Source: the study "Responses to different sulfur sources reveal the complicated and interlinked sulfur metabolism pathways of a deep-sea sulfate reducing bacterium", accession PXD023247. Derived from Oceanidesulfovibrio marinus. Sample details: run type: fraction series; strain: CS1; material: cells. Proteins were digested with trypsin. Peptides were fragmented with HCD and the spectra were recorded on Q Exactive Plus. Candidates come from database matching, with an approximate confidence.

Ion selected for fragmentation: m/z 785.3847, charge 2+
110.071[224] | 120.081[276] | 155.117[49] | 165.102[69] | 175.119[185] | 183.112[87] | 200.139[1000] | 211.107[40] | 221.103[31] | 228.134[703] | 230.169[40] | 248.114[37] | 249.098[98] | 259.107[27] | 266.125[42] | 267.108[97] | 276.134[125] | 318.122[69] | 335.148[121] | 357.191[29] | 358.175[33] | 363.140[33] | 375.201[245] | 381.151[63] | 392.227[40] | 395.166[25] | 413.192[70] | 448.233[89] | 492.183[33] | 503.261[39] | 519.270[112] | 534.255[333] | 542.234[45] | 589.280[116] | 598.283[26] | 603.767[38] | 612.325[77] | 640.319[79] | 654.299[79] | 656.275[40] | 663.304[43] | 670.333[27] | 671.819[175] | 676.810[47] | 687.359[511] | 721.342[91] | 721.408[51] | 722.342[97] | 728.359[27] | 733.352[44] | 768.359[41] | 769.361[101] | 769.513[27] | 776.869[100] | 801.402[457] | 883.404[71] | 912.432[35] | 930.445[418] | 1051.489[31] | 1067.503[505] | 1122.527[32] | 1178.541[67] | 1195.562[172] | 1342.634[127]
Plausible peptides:
1) NIFQHENPAALC[Carbamidomethyl]R, probability 99%
Formula: C67H104N22O20S
Monoisotopic mass: 1568.7518 Da
Precursor mass error: +1.9 ppm
Intensity explained: 88%
Cleavages seen: 11 of 12
Protein match: 2-amino-3,7-dideoxy-D-threo-hept-6-ulosonate synthase (DQK91_05050, A0A6P1ZKA1)
Protein positions: 232-244
Species: Oceanidesulfovibrio marinus
Annotated peaks:
110.071[224] "immonium H" | 120.081[276] "immonium F" | 155.117[49] "?" | 165.102[69] "?" | 175.119[185] "y1" | 183.112[87] "?" | 200.139[1000] "a2" | 211.107[40] "b2-NH3" | 221.103[31] "?" | 228.134[703] "b2" | 230.169[40] "?" | 248.114[37] "?" | 249.098[98] "internal-HE-H2O" | 259.107[27] "?" | 266.125[42] "internal-QH" | 267.108[97] "internal-HE" | 276.134[125] "internal-FQ" | 318.122[69] "y2-NH3" | 335.148[121] "y2" | 357.191[29] "b3-H2O" | 358.175[33] "b3-NH3" | 363.140[33] "internal-HEN-H2O" | 375.201[245] "b3" | 381.151[63] "internal-HEN" | 392.227[40] "?" | 395.166[25] "internal-QHE" | 413.192[70] "internal-FQH" | 448.233[89] "y3" | 492.183[33] "?" | 503.261[39] "b4" | 519.270[112] "y4" | 534.255[333] "y9^2" | 542.234[45] "internal-FQHE" | 589.280[116] "y10-H2O^2" | 598.283[26] "y10^2" | 603.767[38] "?" | 612.325[77] "a5" | 640.319[79] "b5" | 654.299[79] "?" | 656.275[40] "?" | 663.304[43] "y11-NH3^2" | 670.333[27] "y6-NH3" | 671.819[175] "y11^2" | 676.810[47] "?" | 687.359[511] "y6" | 721.342[91] "?" | 721.408[51] "?" | 722.342[97] "?" | 728.359[27] "y12^2" | 733.352[44] "?" | 768.359[41] "?" | 769.361[101] "b6" | 769.513[27] "?" | 776.869[100] "parent-NH3^2" | 801.402[457] "y7" | 883.404[71] "b7" | 912.432[35] "y8-H2O" | 930.445[418] "y8" | 1051.489[31] "b9" | 1067.503[505] "y9" | 1122.527[32] "b10" | 1178.541[67] "y10-NH3" | 1195.562[172] "y10" | 1342.634[127] "y11"